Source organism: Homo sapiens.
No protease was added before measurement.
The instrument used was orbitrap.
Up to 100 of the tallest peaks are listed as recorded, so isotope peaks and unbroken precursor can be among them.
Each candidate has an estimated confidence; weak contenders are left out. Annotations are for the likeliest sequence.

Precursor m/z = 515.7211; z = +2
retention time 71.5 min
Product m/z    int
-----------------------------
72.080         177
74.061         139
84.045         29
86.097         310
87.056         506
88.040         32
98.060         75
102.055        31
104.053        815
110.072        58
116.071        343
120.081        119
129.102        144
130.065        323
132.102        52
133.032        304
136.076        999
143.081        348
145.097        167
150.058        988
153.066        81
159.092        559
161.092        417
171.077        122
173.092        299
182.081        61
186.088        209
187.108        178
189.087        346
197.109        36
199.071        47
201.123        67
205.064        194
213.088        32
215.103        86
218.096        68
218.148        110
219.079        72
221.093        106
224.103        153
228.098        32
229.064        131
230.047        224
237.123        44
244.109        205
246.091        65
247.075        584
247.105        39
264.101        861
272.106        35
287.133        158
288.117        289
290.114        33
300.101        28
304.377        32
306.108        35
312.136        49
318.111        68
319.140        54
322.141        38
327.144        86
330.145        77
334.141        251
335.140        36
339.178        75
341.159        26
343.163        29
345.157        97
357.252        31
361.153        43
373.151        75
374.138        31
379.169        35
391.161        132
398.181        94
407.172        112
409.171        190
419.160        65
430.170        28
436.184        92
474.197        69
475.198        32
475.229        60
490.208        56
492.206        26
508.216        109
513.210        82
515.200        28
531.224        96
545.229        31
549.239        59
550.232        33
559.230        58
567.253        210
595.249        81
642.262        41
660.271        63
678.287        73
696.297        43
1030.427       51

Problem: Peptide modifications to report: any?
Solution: No.

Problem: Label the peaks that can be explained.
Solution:
imm. T: 74.061
imm. N: 87.056
imm. M: 104.053
imm. Y: 136.076
internal TA-CO: 145.097
y1: 150.058
imm. W: 159.092
a2: 161.092
b2-H2O: 171.077
internal TA: 173.092
internal AN: 186.088
b2: 189.087
internal YG: 221.093
internal GW: 244.109
y2-H2O: 246.091
y2-NH3: 247.075
y2: 264.101
internal TAN: 287.133
y3-NH3: 318.111
internal TYG: 322.141
internal GWT-H2O: 327.144
b3-H2O: 334.141
internal GWT: 345.157
b4-H2O: 391.161
internal YGW: 407.172
b4: 409.171
y4-NH3: 419.160
y4: 436.184
internal TYGW: 508.216
a5: 567.253
b5: 595.249
b6-H2O: 678.287
b6: 696.297
parent: 1030.427

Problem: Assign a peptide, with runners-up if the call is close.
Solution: {"STYGWTANM": "very strong"}

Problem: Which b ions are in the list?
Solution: b2, b4, b5 and b6.

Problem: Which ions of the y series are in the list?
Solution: y1, y2 and y4.